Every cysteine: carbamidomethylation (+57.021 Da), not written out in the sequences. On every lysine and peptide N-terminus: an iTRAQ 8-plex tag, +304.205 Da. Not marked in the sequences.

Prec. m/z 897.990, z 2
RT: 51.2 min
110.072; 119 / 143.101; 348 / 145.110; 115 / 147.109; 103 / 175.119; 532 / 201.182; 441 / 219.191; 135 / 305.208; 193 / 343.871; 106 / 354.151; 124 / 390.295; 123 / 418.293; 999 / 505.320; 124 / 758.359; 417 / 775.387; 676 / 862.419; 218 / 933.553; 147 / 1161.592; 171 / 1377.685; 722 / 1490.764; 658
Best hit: LSESVLSPPCFVR - 0.99
Modified residues: only the fixed ones; Chemical formula: C73[13C]7H131N20[15N]O23S; Intensity explained: 64%; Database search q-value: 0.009; Order not fixed by the main ion series: S4-L6, P8-V12
Peak identities: y_1 175.119 | y_6 775.387 | y_7 862.419 | y_10 1161.592 | y_12 1377.685 | b_1 418.293 | b_2 505.320 | b_6 933.553 | y_6-NH3 758.359 | a_1 390.295

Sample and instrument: Enzyme used for proteolysis: trypsin. MS used: Q Exactive.